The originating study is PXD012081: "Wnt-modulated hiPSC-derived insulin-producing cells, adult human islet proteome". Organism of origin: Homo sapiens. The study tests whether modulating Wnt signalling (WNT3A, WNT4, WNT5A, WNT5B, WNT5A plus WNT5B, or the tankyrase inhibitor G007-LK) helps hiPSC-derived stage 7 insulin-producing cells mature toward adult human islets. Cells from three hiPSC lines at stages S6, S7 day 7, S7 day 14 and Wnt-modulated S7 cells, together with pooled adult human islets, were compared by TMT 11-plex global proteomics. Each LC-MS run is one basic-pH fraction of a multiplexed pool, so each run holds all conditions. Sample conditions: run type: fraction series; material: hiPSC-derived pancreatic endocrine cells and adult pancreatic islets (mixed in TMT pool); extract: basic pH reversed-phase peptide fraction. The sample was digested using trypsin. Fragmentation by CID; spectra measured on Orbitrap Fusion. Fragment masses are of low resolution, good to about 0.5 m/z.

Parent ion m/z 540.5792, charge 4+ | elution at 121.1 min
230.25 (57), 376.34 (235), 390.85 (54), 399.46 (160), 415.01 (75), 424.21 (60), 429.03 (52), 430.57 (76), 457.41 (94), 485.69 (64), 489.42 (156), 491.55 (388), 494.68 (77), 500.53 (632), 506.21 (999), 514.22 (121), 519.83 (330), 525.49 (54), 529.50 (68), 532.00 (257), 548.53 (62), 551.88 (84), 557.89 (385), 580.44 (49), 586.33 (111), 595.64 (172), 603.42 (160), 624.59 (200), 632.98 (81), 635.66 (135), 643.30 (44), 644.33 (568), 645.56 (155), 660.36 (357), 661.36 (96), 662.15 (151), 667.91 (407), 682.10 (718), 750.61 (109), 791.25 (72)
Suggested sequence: (tmt)-SIVDFVK(tmt)DHGNIK(tmt) (prob. 0.90)
Formula: C90[13C]12H166N21[15N]3O26
Mass error: +7.3 ppm
Intensity explained: 61%
Backbone bonds with an ion: 9 of 12
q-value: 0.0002
Protein's organism: Homo sapiens
Observed mass: 2158.288 Da
Ions assigned:
376.34: y1
489.42: y2
603.42: y3
660.36: y4
399.46: y5++
635.66: y7++
506.21: y9+++
529.50: b3
644.33: b4
624.59: b7++
682.10: b8++
750.61: b9++
519.83: b10+++
557.89: b11+++
595.64: b12+++
586.33: y3-NH3
661.36: y4 isotope